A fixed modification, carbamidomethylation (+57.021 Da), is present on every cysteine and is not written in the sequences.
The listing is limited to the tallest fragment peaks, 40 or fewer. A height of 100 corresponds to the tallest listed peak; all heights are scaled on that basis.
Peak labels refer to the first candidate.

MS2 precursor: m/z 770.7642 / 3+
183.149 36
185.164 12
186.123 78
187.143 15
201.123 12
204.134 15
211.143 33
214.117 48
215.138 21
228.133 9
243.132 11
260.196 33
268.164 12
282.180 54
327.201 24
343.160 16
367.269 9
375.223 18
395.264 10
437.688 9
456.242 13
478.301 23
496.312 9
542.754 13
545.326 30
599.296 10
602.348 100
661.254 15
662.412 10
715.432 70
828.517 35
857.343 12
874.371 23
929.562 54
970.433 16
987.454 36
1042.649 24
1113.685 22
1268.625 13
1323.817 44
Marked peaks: 602.348 y6 | 186.123 a2 | 715.432 y7 | 929.562 y9 | 282.180 int. PLA | 214.117 b2 | 1323.817 y13 | 183.149 int. LP-CO | 987.454 b9 | 828.517 y8 | 211.143 int. LP | 260.196 y2 | 545.326 y5 | 327.201 b3 | 1042.649 y10 | 874.371 b8 | 1113.685 y11 | 215.138 int. IT | 375.223 y3 | 343.160 int. GGLD | 970.433 b9-NH3 | 187.143 int. IT-CO | 1268.625 b12 | 268.164 int. GLP | 857.343 b8-NH3 | 395.264 int. LPLA | 662.412 y13^2+ | 228.133 int. IGG | 496.312 int. PLAIT
Suggested sequence: NVIDSCQGLPLAITLIGGLDLK
Conf.: 0.99
Runners-up: nothing close
PTMs: only the fixed ones
Theoretical neutral mass: 2309.2665 Da
Share of listed intensity explained: 87%
Bond coverage: 13 of 21
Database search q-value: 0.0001
Measured neutral mass: 2309.271 Da
Stretches of unproven order: N1-V2, D4-G8, P10-L11, G18-L19, L21-K22

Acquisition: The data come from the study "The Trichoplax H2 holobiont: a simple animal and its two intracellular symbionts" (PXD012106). The sample analysed here came from Trichoplax sp. H2. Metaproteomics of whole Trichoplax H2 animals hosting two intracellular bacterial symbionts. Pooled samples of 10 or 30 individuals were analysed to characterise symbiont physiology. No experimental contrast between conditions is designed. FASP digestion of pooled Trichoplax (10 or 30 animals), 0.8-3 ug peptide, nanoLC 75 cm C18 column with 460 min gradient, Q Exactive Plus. Sample details: material: whole animals. Proteolytic enzyme: trypsin. How were the ions fragmented? By HCD.